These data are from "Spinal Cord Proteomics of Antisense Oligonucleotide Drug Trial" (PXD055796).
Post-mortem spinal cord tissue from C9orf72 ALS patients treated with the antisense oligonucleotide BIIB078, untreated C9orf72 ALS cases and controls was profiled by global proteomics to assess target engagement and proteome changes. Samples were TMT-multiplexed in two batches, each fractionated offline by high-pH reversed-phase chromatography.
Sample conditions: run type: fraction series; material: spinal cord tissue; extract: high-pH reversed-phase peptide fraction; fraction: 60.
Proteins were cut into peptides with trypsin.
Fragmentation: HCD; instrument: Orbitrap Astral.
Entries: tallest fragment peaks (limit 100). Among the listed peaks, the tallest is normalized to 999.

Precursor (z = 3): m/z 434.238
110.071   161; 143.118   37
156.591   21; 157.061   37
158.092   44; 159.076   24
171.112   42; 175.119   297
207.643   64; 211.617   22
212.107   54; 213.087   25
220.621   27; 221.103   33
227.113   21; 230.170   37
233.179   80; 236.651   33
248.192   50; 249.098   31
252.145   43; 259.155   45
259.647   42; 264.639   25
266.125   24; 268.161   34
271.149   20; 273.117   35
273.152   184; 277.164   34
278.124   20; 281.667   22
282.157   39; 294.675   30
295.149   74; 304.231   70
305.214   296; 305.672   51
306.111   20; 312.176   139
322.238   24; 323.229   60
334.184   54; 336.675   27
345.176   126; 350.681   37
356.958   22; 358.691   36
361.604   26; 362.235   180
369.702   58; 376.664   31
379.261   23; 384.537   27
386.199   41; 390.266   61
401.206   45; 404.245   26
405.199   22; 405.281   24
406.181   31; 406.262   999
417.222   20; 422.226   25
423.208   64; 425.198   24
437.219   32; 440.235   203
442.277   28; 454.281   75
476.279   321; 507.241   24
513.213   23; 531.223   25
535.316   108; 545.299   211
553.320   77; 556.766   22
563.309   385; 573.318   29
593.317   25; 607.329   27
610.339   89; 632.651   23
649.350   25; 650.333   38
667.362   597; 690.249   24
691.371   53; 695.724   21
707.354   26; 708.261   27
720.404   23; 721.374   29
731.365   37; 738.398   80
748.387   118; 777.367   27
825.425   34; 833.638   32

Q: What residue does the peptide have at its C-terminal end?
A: Arginine, i.e. R.

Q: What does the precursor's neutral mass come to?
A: M = (m/z − 1.00728) × 3 = 1299.692 Da.

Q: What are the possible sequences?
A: (tmtpro)-GNSAGGLQHR
Confidence: very high, 99%

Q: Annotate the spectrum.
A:
- 110.07: imm(H)
- 143.12: int(GL-28)
- 156.59: y2^2
- 158.09: y1-17
- 159.08: int(SA)
- 171.11: int(GL)
- 175.12: y1
- 212.11: y3-17^2
- 220.62: y3^2
- 266.13: int(QH)
- 273.12: int(NSA)
- 277.16: y4^2
- 295.15: y2-17
- 305.21: intact tag
- 305.67: y5^2
- 312.18: y2
- 334.18: y6^2
- 362.24: b1
- 369.70: y7^2
- 422.23: y3-18
- 423.21: y3-17
- 440.24: y3
- 476.28: b2
- 535.32: a3
- 545.30: b3-18
- 553.32: y4
- 563.31: b3
- 593.32: y5-17
- 610.34: y5
- 650.33: y6-17
- 667.36: y6
- 691.37: b5
- 721.37: y7-17
- 731.37: b6-17
- 738.40: y7
- 748.39: b6
- 825.43: y8

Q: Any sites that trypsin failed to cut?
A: No missed sites.

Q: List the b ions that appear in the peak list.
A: b1, b2, b3, b5 and b6.